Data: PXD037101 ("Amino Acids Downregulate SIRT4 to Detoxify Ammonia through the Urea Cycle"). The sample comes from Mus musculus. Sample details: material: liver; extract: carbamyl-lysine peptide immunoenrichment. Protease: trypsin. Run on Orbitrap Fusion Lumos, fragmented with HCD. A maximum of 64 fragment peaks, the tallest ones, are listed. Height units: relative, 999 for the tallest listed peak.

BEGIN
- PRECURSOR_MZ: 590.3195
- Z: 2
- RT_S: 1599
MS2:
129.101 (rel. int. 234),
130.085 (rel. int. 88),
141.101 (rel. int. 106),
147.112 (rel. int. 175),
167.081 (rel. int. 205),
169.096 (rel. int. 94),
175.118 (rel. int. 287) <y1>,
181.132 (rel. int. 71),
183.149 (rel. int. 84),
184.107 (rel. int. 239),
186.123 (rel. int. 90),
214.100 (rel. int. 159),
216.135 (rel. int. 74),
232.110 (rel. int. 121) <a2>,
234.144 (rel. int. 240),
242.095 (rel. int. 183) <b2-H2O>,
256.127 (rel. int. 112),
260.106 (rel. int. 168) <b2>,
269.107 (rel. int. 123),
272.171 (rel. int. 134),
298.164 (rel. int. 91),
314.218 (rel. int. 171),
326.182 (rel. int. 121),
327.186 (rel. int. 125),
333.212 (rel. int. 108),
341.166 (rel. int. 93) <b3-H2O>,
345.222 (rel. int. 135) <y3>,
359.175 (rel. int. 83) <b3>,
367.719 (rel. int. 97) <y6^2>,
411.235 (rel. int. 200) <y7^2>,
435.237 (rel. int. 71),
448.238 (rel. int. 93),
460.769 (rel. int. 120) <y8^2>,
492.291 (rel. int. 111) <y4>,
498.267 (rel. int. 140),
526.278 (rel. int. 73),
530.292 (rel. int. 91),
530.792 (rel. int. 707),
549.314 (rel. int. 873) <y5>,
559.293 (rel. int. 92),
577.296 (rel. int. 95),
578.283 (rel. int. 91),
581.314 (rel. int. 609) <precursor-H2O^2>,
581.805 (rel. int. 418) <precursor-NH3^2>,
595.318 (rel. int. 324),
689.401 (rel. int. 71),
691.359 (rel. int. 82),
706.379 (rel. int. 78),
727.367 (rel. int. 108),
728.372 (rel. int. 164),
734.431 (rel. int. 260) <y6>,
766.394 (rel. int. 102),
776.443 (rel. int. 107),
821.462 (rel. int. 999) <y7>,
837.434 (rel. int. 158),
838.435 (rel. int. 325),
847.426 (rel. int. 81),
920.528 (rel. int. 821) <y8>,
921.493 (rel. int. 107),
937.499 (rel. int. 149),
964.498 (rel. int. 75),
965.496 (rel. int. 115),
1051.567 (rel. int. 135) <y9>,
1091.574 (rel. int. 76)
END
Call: QMVSK[+57.0215]GFLGR
How sure: fairly high, 90%
Lower-ranked matches: nothing close
Modified residues: carbamidomethylation on K5; Explained intensity: 47%; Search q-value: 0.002; Protein match: Trifunctional enzyme subunit alpha, mitochondrial (Hadha, Q8BMS1); Residues: 621-630; Protein's organism: Mus musculus; Residues the ladder does not order: L8-G9